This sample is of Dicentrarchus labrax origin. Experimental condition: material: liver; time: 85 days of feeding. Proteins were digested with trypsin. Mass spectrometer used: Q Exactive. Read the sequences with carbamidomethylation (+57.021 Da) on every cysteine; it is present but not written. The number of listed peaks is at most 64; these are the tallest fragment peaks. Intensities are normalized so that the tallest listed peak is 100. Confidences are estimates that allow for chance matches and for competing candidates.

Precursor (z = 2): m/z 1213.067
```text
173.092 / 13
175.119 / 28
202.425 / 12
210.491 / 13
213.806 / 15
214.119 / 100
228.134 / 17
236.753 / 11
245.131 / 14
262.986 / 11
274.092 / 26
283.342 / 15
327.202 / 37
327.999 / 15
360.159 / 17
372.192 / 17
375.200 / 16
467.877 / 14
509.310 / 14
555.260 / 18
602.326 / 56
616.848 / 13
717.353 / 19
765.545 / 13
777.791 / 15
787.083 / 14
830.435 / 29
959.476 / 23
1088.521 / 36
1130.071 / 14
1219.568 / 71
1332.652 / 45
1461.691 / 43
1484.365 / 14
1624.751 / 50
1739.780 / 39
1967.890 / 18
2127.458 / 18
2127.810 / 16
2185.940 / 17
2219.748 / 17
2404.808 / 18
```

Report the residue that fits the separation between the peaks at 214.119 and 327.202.
Difference 113.083, in line with leucine or isoleucine (L/I) (residue mass 113.084).

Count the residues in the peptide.
20 amino acid residues.

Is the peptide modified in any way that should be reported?
No, none.

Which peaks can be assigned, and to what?
175.119 y1 +R, 375.200 y3 +AE, 602.326 y5 +NI, 717.353 y6 +D, 830.435 y7 +L, 959.476 y8 +E, 1088.521 y9 +E, 1219.568 y10 +M, 1332.652 y11 +L, 1461.691 y12 +E, 1624.751 y13 +Y, 1739.780 y14 +D, 1967.890 y16 +DL, 214.119 b2 +VN, 327.202 b3 +I, 555.260 b5-H2O, 228.134 internal NI, 245.131 internal IM, 360.159 internal IMD

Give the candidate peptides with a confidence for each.
VNIMDLDYELMEELDNIAER - firm

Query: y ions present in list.
y1, y3, y5, y6, y7, y8, y9, y10, y11, y12, y13, y14 and y16.

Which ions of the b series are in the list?
b2 and b3.